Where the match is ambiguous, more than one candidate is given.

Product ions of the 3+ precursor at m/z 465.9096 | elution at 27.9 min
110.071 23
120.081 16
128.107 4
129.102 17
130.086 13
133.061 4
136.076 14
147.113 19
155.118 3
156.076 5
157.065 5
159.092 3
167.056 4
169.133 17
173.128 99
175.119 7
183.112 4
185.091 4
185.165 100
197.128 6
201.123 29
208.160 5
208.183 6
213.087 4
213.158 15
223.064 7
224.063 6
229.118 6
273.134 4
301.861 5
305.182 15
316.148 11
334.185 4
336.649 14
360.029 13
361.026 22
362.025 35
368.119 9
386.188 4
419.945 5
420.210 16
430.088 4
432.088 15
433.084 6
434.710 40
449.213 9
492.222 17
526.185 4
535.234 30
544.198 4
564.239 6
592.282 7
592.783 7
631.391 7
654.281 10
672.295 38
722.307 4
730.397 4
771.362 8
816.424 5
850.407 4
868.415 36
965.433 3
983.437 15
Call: VISIDPVHS[Formyl]DSAK
Posterior probability: 90%
Molecular formula: C60H98N16O22
Calculated mass: 1394.7042 Da
Matched intensity: 63%
Peaks accounted for:
  110.071 immonium H
  129.102 y1-H2O
  130.086 y1-NH3
  147.113 y1
  169.133 internal PV-CO
  185.091 internal DP-CO
  185.165 a2
  197.128 internal PV
  201.123 y2-NH3
  213.087 internal DP
  213.158 b2
  229.118 internal ID
  305.182 y3
  316.148 internal SID
  334.185 internal PVH
  336.649 y6++
  368.119 internal HS[Formyl]D
  386.188 y7++
  420.210 y4
  434.710 y8++
  449.213 internal DPVH
  492.222 y9++
  535.234 y5
  564.239 internal PVHS[Formyl]D
  592.282 y11++
  592.783 y11++ isotope
  654.281 y6-H2O
  672.295 y6
  771.362 y7
  850.407 y8-H2O
  868.415 y8
  965.433 y9-H2O
  983.437 y9

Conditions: For digestion, trypsin was used. MS instrument: Q Exactive | fragmentation: HCD.